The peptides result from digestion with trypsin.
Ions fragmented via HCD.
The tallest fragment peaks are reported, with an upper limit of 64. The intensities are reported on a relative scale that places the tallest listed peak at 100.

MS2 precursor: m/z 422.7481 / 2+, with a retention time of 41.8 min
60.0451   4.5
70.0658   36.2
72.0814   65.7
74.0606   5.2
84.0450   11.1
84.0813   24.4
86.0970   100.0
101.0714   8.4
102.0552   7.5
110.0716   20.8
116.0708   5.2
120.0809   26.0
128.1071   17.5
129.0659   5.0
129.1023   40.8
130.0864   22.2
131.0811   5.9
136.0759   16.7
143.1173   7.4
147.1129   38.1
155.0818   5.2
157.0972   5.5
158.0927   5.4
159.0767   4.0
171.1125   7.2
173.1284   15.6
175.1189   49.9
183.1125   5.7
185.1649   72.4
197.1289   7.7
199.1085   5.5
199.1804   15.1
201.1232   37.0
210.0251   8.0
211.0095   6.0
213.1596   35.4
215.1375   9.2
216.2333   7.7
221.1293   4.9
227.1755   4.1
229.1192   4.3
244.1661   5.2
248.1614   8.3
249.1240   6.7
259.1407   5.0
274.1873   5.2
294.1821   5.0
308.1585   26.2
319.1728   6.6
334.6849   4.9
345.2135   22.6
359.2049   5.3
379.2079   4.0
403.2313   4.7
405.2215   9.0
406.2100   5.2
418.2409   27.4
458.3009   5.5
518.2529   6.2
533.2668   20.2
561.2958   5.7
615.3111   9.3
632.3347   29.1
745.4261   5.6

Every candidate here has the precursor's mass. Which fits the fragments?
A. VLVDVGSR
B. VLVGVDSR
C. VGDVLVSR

A.

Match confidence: high
Peak annotations: {"immonium L/I": 86.10, "a2": 185.16, "immonium V": 72.08, "y1": 175.12, "int VG-CO": 129.10, "b2": 213.16, "y6": 632.33, "y4": 418.24, "y6-NH3^2": 308.16, "y5": 533.27, "y6-NH3": 615.31, "y3": 319.17, "y7": 745.43, "int VG": 157.10, "y1-NH3": 158.09, "immonium S": 60.05}